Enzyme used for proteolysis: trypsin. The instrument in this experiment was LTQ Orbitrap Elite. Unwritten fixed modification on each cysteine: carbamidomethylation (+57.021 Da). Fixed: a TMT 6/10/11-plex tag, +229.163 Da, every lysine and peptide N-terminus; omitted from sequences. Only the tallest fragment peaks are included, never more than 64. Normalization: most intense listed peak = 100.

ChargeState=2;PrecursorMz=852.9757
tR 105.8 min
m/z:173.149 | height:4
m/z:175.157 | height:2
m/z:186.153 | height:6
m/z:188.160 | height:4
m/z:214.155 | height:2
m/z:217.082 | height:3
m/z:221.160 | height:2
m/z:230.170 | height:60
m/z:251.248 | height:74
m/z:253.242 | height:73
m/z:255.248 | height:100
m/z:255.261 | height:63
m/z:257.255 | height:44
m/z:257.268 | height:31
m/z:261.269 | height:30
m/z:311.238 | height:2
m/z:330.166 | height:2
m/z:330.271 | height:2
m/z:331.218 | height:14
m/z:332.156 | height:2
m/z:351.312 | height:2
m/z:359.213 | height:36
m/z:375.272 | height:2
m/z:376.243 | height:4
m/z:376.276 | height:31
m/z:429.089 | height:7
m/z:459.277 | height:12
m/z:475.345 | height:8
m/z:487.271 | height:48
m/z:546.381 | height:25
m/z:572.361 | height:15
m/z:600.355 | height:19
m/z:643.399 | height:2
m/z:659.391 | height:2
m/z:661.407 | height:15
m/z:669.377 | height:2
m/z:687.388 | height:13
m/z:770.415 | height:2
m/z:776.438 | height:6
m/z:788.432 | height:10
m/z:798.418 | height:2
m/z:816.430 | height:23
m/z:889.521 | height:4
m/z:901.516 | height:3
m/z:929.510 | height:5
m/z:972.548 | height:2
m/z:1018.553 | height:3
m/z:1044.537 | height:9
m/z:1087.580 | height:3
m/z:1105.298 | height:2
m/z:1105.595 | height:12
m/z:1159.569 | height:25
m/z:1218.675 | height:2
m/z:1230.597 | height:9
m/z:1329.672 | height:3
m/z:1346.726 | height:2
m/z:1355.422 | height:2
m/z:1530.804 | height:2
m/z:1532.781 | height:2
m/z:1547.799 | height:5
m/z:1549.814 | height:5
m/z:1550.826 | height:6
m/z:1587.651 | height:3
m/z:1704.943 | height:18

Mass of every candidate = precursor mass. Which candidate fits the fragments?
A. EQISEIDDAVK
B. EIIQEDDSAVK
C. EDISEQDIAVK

Selected: A, EQISEIDDAVK. Ion types: b and y; matched: 20 for A, 8 for B and 8 for C.

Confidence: 99%
What each peak is: 230.17 -> whole tag; 330.17 -> internal ISE; 331.22 -> a1; 359.21 -> b1; 376.28 -> y1; 459.28 -> a2; 475.35 -> y2; 487.27 -> b2; 546.38 -> y3; 572.36 -> a3; 600.36 -> b3; 643.40 -> y4-H2O; 659.39 -> a4; 661.41 -> y4; 669.38 -> b4-H2O; 687.39 -> b4; 776.44 -> y5; 788.43 -> a5; 798.42 -> b5-H2O; 816.43 -> b5; 889.52 -> y6; 901.52 -> a6; 929.51 -> b6; 1018.55 -> y7; 1044.54 -> b7; 1087.58 -> y8-H2O; 1105.60 -> y8; 1159.57 -> b8; 1218.68 -> y9; 1230.60 -> b9; 1329.67 -> b10; 1346.73 -> y10; 1704.94 -> precursor